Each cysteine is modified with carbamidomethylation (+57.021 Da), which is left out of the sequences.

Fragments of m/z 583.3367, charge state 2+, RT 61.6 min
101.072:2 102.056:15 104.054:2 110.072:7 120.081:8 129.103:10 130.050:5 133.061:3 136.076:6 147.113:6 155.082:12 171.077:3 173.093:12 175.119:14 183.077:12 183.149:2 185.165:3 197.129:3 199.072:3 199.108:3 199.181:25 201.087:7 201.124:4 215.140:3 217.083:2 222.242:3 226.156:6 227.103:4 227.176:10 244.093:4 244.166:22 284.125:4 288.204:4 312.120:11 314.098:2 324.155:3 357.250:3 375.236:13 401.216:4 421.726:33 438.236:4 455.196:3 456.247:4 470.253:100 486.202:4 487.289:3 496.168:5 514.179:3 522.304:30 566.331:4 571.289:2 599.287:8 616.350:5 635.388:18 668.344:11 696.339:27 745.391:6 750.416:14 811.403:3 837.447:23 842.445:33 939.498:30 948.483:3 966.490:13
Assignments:
- y1, 147.113
- y2, 244.166
- y3, 357.250
- y5, 616.350
- y6, 745.391
- y7, 842.445
- y7^2, 421.726
- y8, 939.498
- y8^2, 470.253
- b2, 227.176
- y1-H2O, 129.103
- y2-H2O, 226.156
- a2, 199.181
- int PE-CO, 199.108
- int PE, 227.103
- int PPE, 324.155
- int PPEM, 455.196
- int PEMQ, 486.202
- int PEMQL, 599.287
- int PPEMQL, 696.339
- Imm-Q, 101.072
- Imm-E, 102.056
- Imm-M, 104.054
Call: ILPPEMQLPK
Confidence: 99%
Precursor error: +1.0 ppm; Explained intensity: 55%; Bonds covered: 7 of 9; Observed mass: 1164.659 Da; Residues whose order the peaks leave open: M6-Q7

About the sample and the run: The sample under study is from Homo sapiens. The sample: material: bladder tissue; method: LC-MS/MS, Q Exactive HF. The sample was digested using trypsin. Ion dissociation was performed by HCD.